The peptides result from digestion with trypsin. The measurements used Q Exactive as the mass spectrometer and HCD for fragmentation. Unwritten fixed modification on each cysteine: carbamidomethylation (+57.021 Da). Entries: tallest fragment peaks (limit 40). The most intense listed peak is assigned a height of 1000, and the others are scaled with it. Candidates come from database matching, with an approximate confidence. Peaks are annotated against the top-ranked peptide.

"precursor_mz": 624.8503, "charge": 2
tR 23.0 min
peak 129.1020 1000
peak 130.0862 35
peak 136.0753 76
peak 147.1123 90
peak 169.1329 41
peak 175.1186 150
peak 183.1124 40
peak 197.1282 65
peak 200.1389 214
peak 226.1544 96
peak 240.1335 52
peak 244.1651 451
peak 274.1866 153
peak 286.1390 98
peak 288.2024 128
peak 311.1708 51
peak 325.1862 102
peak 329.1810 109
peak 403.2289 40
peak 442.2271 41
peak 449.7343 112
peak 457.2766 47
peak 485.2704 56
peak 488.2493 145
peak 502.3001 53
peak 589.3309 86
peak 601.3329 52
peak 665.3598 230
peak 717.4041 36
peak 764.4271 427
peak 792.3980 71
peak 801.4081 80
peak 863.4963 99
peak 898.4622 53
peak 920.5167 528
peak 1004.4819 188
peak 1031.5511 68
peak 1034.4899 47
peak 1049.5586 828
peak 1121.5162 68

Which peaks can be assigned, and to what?
136.0753 imm. Y; 175.1186 y1; 183.1124 b2-NH3; 200.1389 b2; 274.1866 y2; 286.1390 EGV internal; 311.1708 b3-H2O; 329.1810 b3; 403.2289 y3; 457.2766 a5; 485.2704 b5; 502.3001 y4; 589.3309 y10++; 665.3598 y5; 764.4271 y6; 863.4963 y7; 920.5167 y8; 1031.5511 y9-H2O; 1049.5586 y9

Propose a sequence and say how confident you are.
AKEGVVYVEVR [99%]

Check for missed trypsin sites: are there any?
Total missed: 1 (after K2).